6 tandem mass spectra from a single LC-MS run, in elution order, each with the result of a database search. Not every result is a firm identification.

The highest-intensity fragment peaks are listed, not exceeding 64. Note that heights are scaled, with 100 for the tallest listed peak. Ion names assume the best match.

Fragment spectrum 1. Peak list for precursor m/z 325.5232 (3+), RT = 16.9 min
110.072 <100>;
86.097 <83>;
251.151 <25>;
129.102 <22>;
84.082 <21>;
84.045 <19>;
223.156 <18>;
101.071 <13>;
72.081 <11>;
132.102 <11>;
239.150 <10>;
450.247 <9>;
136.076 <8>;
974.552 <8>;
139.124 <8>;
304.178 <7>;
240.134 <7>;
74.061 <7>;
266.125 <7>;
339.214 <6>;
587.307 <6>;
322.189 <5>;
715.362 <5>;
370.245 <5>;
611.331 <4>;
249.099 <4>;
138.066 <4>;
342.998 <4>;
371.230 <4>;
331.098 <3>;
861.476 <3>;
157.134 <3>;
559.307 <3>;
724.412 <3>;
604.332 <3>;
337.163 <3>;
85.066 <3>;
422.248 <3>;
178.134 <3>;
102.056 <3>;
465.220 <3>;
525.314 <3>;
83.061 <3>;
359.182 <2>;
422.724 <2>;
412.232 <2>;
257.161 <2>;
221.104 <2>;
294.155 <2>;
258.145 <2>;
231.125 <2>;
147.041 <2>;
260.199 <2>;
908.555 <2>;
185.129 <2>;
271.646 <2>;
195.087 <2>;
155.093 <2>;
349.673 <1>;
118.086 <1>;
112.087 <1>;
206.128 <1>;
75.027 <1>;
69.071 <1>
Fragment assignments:
132.102,y1 +L
260.199,y2 +K
525.314,y4 +HQ
724.412,y6 +AQ
251.151,b2 +HL
322.189,b3 +A
450.247,b4 +Q
587.307,b5 +H
294.155,b5^2+
715.362,b6 +Q
370.245,y3-H2O
371.230,y3-NH3
304.178,b3-H2O
349.673,b6-NH3^2+
223.156,a2
559.307,a5
974.552,parent
157.134,int(LA-CO)
185.129,int(LA)
257.161,int(QK)
266.125,int(QH)
337.163,int(AQH)
465.220,int(AQHQ)
84.045,imm Q-NH3
84.082,imm K-NH3
86.097,imm L/I
101.071,imm Q
110.072,imm H
Proposed sequence: HLAQHQKL (60%); HLAQHQKI (40%)
These differ only by I and L, which have the same mass.

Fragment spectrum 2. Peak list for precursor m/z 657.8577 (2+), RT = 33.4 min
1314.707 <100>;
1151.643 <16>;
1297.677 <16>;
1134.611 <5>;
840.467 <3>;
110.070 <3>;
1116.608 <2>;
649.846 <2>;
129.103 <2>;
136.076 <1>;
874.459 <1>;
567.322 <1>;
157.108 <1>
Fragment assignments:
874.459,y8
840.467,b9
567.322,b11^2+ +HR
1116.608,b11-NH3
1314.707,parent
110.070,imm H
136.076,imm Y
Proposed sequence: RVNAGALSAHRY (90%)
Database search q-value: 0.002
Order not fixed by the main ion series: R1-A4, G5-A9, H10-R11

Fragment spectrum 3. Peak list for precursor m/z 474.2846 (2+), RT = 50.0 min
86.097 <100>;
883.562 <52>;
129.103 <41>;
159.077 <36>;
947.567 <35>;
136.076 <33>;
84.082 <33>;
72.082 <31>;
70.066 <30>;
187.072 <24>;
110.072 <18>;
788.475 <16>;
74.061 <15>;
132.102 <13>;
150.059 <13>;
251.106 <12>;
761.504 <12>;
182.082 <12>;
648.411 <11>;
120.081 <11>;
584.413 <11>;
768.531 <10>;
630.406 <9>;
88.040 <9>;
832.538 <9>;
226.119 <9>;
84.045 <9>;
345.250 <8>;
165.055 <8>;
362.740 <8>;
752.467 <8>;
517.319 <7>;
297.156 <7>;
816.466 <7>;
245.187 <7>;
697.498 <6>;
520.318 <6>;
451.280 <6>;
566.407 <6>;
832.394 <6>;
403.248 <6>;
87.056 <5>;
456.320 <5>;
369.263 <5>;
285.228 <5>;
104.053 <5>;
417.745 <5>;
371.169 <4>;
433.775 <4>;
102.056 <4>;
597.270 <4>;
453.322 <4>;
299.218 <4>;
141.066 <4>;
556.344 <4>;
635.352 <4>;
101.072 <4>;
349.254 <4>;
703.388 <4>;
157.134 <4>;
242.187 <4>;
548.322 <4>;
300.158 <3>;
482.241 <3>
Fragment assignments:
132.102,y1 +L
245.187,y2 +L
520.318,y4 +KM[Oxidation]
648.411,y5 +K
761.504,y6 +L
832.538,y7 +A
187.072,b2 +DA
300.158,b3 +L
556.344,b5 +KK
703.388,b6 +M[Oxidation]
816.466,b7 +L
456.320,y4-CH4SO
584.413,y5-CH4SO
697.498,y6-CH4SO
768.531,y7-CH4SO
752.467,b7-CH4SO
88.040,a1
159.077,a2
788.475,a7
947.567,parent
517.319,int(LKKM[Oxidation])
84.082,imm K-NH3
86.097,imm L/I
104.053,imm M
Proposed sequence: DALKKM[Oxidation]LL (99%)
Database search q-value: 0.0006
Order not fixed by the main ion series: none

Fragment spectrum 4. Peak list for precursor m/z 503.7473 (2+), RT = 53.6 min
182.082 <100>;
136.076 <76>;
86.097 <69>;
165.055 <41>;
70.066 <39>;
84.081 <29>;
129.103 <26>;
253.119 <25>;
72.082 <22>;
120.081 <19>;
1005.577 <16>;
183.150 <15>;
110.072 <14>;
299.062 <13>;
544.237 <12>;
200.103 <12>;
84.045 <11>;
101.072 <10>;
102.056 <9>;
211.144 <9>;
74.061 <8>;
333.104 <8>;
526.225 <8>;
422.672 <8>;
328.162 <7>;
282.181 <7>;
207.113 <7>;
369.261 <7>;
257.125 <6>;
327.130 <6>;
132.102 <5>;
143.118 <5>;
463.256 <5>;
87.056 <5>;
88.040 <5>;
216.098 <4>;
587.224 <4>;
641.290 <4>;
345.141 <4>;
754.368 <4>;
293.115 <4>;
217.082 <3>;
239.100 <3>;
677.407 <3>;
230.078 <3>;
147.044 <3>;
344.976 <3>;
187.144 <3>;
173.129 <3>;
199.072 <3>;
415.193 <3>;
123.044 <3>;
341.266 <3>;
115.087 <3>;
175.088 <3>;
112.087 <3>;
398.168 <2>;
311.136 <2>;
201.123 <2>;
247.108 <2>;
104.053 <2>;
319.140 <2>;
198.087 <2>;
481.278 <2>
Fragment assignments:
182.082,y1 +Y
253.119,y2 +A
463.256,y4 +PI
200.103,b2 +AQ
328.162,b3 +Q
415.193,b4 +S
544.237,b5 +E
641.290,b6 +P
754.368,b7 +I
311.136,b3-NH3
398.168,b4-NH3
526.225,b5-H2O
183.150,int(PI-CO)
198.087,int(QS-H2O)
199.072,int(SE-H2O)
211.144,int(PI)
216.098,int(QS)
217.082,int(SE)
257.125,int(QQ)
282.181,int(PIA)
327.130,int(QSE-H2O)
345.141,int(QSE)
70.066,imm P
84.045,imm E-H2O
86.097,imm L/I
101.072,imm Q
102.056,imm E
136.076,imm Y
Proposed sequence: AQQSEPIAY (98%)
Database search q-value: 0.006
Order not fixed by the main ion series: A1-Q2

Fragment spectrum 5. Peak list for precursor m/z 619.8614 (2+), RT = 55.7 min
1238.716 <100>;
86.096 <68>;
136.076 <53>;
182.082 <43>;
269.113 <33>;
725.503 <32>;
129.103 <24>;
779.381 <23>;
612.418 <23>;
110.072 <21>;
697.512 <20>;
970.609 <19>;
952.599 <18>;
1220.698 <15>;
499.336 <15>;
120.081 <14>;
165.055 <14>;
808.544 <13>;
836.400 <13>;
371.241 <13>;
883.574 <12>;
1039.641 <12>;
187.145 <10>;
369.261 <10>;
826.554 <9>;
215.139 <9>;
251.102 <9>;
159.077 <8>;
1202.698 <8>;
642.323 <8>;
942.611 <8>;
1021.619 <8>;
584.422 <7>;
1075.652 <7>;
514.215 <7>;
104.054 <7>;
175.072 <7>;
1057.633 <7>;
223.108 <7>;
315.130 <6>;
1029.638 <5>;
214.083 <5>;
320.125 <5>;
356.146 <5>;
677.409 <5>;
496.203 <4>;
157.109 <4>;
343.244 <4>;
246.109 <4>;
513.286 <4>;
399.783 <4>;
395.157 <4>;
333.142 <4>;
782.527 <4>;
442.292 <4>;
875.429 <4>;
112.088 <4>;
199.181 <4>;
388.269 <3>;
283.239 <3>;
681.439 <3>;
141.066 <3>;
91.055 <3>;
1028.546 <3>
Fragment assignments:
182.082,y1 +Y
269.113,y2 +S
356.146,y3 +S
514.215,y5 +TG
371.241,b3 +RTI
499.336,b4 +K
612.418,b5 +L
725.503,b6 +L
826.554,b7 +T
883.574,b8 +G
442.292,b8^2+
970.609,b9 +S
1057.633,b10 +S
251.102,y2-H2O
395.157,y4-H2O
496.203,y5-H2O
808.544,b7-H2O
952.599,b9-H2O
343.244,a3
584.422,a5
697.512,a6
942.611,a9
1029.638,a10
1238.716,parent
141.066,int(TG-H2O)
159.077,int(TG)
175.072,int(SS)
187.145,int(TI-CO)
215.139,int(TI)
246.109,int(TGS)
333.142,int(TGSS)
86.096,imm L/I
112.088,imm R-NH3
136.076,imm Y
Proposed sequence: RTIKLLTGSSY (99%)
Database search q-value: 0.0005
Order not fixed by the main ion series: R1-I3

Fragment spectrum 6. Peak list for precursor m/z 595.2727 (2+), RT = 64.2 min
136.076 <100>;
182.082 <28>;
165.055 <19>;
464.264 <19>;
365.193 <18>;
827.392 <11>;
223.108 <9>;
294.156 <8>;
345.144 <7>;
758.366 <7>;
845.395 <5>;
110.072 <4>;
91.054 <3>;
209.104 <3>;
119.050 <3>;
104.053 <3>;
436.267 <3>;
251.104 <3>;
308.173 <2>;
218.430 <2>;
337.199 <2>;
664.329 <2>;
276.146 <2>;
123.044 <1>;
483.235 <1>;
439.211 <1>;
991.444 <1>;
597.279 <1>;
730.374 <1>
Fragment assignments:
182.082,y1 +Y
345.144,y2 +Y
294.156,b3 +GVH
365.193,b4 +A
464.264,b5 +V
758.366,b7 +MY
845.395,b8 +S
276.146,b3-H2O
827.392,b8-H2O
337.199,a4
436.267,a5
730.374,a7
209.104,int(HA)
223.108,int(YS-CO)
251.104,int(YS)
308.173,int(VHA)
439.211,int(HAVM)
104.053,imm M
110.072,imm H
136.076,imm Y
Proposed sequence: GVHAVMYSYY (99%)
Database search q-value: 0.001
Order not fixed by the main ion series: G1-H3, M6-Y7

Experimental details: The sample is from Homo sapiens. Recorded for this sample: extract: MHC class I immunoprecipitated peptides. A protease was not used on the sample before the peptides were measured. Spectrometer: orbitrap.